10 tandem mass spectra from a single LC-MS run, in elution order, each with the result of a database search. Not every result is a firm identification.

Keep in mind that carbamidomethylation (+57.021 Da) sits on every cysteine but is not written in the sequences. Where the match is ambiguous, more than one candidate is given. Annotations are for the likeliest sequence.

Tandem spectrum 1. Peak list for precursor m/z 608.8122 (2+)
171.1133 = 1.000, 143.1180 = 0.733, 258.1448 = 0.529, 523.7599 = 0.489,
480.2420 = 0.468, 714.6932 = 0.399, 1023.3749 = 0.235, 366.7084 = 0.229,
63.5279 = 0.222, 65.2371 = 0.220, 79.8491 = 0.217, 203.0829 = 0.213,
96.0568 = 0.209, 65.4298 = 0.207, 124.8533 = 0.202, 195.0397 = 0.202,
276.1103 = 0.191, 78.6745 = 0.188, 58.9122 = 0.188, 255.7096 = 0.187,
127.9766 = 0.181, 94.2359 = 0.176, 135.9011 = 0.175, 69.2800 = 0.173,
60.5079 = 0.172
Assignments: none
Best hit: not identified

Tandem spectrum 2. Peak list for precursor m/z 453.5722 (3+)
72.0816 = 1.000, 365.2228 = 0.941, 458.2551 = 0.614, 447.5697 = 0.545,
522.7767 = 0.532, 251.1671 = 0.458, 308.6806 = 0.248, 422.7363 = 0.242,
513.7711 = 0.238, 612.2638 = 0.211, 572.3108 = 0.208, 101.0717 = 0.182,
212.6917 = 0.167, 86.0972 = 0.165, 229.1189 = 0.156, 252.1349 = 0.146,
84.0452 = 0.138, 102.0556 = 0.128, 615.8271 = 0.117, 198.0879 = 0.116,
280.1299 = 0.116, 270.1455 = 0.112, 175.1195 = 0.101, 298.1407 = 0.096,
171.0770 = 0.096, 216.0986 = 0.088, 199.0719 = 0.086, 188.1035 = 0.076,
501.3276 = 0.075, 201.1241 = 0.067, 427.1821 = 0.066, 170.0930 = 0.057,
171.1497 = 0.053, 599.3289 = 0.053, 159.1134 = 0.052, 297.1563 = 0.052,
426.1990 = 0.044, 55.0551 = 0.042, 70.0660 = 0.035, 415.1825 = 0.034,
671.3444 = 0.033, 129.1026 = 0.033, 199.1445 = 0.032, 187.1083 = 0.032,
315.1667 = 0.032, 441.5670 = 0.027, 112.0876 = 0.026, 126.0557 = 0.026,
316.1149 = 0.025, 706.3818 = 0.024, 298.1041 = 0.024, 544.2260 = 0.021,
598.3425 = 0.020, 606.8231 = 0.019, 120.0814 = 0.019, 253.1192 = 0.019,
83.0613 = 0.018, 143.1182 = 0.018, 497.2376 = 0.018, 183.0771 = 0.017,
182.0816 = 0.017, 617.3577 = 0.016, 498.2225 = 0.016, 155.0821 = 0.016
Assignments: none
Best hit: unassigned

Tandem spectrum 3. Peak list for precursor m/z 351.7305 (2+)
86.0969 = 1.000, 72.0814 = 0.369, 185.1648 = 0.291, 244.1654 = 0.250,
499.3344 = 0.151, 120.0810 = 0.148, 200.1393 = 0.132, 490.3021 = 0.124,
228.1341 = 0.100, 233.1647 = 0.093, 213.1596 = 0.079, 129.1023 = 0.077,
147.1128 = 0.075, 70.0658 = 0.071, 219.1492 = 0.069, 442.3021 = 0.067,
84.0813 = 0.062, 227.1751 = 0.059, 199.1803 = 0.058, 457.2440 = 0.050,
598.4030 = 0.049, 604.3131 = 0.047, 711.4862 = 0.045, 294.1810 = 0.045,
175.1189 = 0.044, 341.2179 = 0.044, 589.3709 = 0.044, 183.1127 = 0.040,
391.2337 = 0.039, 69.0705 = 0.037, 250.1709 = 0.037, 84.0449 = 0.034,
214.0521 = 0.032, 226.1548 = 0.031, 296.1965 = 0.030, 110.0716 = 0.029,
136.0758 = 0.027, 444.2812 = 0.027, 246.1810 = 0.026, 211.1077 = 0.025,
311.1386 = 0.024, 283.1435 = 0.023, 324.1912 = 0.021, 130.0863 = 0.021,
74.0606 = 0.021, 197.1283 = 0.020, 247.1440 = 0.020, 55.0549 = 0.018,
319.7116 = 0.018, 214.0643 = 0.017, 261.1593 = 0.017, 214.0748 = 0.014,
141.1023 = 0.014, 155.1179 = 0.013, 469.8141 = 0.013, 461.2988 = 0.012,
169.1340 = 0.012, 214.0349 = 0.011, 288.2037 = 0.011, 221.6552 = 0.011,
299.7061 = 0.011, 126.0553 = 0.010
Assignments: none
Best hit: unassigned

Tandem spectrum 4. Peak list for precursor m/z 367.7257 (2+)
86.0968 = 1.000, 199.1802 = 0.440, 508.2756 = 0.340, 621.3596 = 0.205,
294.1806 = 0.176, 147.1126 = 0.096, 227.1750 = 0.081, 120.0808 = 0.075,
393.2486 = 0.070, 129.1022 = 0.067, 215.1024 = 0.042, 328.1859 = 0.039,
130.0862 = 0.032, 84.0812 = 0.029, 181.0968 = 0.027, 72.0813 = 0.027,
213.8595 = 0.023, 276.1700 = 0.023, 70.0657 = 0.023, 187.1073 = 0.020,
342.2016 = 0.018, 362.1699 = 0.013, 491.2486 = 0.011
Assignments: none
Best hit: no peptide assigned

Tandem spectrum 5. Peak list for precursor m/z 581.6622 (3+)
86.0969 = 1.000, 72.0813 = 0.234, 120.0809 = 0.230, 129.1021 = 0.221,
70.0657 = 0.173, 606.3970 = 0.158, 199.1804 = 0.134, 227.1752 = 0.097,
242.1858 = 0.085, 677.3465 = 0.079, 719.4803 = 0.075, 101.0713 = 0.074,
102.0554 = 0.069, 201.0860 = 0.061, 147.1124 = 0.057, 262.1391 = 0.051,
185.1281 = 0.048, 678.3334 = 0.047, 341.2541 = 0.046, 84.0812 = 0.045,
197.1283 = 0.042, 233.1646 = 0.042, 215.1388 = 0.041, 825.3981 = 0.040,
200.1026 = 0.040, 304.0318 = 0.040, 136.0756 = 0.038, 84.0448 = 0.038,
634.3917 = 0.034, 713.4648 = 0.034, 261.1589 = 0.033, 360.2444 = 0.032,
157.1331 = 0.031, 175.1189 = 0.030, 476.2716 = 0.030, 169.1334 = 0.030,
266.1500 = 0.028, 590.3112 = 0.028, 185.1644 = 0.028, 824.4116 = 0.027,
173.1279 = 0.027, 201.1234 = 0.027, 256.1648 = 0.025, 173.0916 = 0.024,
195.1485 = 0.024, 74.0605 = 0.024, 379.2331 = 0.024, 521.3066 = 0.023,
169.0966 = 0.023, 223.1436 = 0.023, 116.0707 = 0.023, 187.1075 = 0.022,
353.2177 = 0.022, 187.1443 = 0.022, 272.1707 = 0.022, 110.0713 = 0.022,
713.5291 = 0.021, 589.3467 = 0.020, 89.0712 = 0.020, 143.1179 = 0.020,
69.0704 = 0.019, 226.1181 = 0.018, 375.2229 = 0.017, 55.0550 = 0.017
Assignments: none
Best hit: no reliable match

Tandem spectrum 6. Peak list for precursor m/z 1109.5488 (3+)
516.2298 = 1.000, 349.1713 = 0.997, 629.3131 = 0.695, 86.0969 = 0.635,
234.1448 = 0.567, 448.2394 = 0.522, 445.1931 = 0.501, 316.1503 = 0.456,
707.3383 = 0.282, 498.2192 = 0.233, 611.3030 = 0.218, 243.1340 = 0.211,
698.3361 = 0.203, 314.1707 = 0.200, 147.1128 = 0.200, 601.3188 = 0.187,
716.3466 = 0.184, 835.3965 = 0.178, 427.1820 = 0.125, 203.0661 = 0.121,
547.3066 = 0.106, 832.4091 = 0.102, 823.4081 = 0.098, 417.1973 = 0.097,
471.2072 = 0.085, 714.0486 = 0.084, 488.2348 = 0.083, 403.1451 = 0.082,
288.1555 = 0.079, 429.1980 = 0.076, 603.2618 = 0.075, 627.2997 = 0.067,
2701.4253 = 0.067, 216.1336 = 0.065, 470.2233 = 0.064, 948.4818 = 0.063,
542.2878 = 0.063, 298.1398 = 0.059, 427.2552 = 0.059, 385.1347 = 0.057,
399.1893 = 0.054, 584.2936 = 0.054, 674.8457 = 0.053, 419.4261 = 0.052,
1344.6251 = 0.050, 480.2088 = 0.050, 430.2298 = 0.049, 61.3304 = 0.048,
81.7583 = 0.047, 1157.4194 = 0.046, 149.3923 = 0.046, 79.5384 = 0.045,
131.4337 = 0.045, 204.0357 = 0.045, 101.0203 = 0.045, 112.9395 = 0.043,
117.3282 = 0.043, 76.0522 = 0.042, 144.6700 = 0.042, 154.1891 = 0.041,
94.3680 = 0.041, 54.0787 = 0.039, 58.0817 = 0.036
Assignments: none
Best hit: unidentified

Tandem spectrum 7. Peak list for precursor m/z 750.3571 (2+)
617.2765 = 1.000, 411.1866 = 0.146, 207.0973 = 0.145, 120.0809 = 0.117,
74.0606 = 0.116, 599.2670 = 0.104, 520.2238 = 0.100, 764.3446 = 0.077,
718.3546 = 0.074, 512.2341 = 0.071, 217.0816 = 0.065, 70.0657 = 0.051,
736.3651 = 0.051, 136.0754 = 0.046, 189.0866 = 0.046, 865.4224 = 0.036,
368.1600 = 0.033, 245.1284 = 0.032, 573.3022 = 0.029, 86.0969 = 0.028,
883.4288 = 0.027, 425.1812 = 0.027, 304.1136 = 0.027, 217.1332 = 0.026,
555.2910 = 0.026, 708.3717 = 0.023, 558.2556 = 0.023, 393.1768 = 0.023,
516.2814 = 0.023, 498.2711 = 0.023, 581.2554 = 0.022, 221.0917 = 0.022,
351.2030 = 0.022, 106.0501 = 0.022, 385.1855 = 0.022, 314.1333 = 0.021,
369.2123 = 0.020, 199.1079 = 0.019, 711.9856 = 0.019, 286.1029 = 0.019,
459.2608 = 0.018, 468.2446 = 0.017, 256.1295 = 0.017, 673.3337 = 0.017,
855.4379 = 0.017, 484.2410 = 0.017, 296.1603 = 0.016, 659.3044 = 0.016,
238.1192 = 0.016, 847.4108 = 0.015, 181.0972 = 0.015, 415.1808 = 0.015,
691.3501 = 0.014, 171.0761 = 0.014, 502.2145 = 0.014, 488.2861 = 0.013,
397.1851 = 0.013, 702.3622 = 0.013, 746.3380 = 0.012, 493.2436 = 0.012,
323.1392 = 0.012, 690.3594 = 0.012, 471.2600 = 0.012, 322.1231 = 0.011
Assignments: none
Best hit: not identified

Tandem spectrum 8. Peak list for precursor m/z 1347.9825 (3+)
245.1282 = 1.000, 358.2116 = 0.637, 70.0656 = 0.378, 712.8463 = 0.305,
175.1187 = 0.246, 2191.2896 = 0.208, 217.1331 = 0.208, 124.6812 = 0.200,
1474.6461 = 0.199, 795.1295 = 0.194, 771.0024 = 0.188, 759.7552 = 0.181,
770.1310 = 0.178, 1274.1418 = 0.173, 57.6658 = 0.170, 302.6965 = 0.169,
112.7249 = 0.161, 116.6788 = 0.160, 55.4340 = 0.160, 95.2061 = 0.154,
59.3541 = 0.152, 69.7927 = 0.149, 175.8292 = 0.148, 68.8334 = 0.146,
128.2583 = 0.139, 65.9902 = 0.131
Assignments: none
Best hit: unassigned

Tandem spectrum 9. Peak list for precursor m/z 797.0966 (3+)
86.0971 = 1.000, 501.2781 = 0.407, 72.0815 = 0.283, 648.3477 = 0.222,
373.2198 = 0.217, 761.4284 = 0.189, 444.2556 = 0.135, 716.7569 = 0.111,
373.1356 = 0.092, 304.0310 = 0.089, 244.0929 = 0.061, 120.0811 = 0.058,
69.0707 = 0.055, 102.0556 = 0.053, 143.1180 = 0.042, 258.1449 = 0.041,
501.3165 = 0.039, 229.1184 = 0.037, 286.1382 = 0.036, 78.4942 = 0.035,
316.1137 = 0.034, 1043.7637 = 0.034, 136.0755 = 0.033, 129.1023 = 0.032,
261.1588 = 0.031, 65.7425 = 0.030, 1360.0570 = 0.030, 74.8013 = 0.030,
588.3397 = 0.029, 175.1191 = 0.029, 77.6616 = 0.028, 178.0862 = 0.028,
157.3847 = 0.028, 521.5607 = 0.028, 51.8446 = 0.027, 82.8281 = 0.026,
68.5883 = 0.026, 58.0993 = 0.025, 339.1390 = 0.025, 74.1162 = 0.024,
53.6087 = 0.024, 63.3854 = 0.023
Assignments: none
Best hit: none found

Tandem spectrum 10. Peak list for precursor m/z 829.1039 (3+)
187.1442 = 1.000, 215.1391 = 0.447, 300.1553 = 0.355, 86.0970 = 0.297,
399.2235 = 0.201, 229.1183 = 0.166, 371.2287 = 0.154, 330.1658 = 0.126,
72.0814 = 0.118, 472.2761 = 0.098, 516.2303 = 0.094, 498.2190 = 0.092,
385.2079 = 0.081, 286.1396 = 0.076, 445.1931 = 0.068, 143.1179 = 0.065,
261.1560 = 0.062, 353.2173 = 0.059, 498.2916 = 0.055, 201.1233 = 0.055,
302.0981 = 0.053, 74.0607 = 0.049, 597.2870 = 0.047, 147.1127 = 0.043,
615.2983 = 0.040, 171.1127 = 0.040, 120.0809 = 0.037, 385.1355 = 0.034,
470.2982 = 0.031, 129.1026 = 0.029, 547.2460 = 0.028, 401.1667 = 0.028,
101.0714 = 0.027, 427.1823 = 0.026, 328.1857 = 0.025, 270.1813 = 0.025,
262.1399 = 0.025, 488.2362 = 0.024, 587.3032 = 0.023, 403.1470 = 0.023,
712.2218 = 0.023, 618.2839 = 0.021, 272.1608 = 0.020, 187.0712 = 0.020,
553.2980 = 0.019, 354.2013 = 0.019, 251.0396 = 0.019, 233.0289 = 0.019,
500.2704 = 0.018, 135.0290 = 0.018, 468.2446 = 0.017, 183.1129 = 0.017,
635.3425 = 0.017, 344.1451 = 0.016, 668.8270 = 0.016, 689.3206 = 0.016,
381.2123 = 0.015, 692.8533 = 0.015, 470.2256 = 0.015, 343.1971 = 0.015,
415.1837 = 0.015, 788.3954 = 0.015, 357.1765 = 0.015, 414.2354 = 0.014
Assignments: none
Best hit: no confident match
Some peaks fit a peptide that may have been co-isolated: TLDDAVDAAVEAGLHFAVAAGNDNK, 3+, precursor 828.74. Ions: y1 = 147.11, b2 = 215.14, y2 = 261.16, b3 = 330.17, b4 = 445.19, b5 = 516.23, y5 = 547.25, b6 = 615.30, y6 = 618.28, y7 = 689.32

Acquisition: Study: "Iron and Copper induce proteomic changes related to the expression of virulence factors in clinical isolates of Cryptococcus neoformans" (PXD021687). Source species: Cryptococcus neoformans VNI. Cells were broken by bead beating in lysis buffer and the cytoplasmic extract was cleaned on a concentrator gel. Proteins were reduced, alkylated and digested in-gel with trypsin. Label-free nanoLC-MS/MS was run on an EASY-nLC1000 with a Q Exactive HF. Experimental condition: strain: clinical isolate 2807 (VNI); material: cytoplasmic protein extract of yeast cells; medium: minimal medium. Digestion enzyme: trypsin. For these measurements the instrument was Q Exactive HF.